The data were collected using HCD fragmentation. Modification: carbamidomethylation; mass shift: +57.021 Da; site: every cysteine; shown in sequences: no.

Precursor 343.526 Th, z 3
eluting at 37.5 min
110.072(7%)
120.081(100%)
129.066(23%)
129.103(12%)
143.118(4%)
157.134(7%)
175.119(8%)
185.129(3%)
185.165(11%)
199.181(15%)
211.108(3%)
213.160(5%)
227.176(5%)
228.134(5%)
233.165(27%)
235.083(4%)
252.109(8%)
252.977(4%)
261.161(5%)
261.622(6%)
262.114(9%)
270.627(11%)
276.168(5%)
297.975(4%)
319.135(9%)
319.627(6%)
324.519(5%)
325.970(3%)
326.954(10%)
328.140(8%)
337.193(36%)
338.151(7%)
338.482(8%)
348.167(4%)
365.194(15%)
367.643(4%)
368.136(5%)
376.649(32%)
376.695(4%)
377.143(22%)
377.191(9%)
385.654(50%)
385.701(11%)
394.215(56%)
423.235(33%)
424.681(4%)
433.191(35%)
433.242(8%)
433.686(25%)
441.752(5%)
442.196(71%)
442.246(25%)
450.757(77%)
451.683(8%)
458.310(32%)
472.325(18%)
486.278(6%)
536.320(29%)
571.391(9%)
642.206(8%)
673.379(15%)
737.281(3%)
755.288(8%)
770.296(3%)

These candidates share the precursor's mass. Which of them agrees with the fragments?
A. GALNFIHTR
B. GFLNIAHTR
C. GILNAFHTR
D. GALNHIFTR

D: GALNHIFTR. Series b and y, matched ions: 8 for A, 3 for B, 3 for C and 10 for D.

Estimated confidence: 99%
Annotated peaks: 175.119 y(1); 276.168 y(2); 423.235 y(3); 536.320 y(4); 673.379 y(5); 337.193 y(5)(2+); 394.215 y(6)(2+); 450.757 y(7)(2+); 486.278 y(8)(2+); 324.519 y(8)(3+); 129.066 b(2); 385.701 y(6)-17(2+); 441.752 y(7)-18(2+); 442.246 y(7)-17(2+); 157.134 internal AL-28; 185.129 internal AL; 228.134 internal LN; 233.165 internal IF-28; 252.109 internal NH; 261.161 internal IF; 365.194 internal LNH; 110.072 Imm-H; 120.081 Imm-F